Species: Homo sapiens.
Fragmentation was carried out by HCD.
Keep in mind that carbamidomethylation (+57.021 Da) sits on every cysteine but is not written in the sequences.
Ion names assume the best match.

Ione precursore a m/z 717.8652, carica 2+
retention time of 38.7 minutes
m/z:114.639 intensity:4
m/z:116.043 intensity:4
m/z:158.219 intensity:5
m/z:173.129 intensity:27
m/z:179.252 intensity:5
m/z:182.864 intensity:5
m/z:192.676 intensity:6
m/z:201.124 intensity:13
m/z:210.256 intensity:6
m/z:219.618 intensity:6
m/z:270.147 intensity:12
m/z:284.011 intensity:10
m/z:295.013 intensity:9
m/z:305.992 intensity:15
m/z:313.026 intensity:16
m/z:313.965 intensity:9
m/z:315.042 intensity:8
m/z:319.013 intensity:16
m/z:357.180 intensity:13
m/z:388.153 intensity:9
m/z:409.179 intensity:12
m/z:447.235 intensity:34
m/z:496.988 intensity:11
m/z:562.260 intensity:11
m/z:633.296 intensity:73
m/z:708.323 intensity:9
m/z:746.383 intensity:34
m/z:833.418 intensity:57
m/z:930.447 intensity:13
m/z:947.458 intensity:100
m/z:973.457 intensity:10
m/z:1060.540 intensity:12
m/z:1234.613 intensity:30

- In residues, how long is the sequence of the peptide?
  A total of 14 residues.

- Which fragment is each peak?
  a2 at 173.13, b2 at 201.12, b3-H2O at 270.15, b4-H2O at 357.18, y4 at 447.24, y5 at 562.26, y6 at 633.30, y7 at 746.38, y8 at 833.42, y9 at 947.46, y10 at 1060.54, y12 at 1234.61

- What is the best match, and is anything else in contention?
  1. ISSSLNSLADSNAR - 0.99